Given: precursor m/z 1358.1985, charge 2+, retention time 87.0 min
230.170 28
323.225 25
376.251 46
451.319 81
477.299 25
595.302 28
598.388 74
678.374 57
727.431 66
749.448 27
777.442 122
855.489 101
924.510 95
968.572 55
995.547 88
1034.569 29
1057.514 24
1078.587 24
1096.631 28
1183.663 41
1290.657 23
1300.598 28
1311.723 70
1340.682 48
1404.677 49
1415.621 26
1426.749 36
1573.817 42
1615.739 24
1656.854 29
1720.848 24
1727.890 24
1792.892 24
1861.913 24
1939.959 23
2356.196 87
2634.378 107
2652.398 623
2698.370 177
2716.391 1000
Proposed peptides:
* (tmtpro)-ATSNVFAM(ox)FDQSQIQEFK(tmtpro), probability 99%
PTMs: a TMTpro tag on the N-terminus, oxidation on M8 and a TMTpro tag on K18
Calculated monoisotopic mass: 2714.3871 Da
Precursor mass error: -1.7 ppm
Intensity explained: 35%
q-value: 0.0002
Precursor neutral mass: 2714.382 Da
Order taken from the database: S3-N4
Peaks accounted for: 777.442 b_5, 855.489 y_4, 924.510 b_6, 995.547 b_7, 451.319 y_1, 598.388 y_2, 1311.723 y_8, 727.431 y_3, 678.374 b_4, 968.572 y_5, 1404.677 b_10, 1340.682 b_10-CH4SO, 376.251 b_1, 1573.817 y_10, 1183.663 y_7, 1426.749 y_9, 1656.854 y_11-CH4SO, 1096.631 y_6, 749.448 a_5, 477.299 b_2, 1078.587 b_8-CH4SO, 1727.890 y_12-CH4SO, 1720.848 y_11

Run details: The sample was prepared from Rattus norvegicus. Sample conditions: material: hippocampus; time: aged (70 weeks old at start); tmt mix: ethanol gavage and water gavage rats; fraction: 17. Protease: trypsin. Acquisition was done on Q Exactive HF.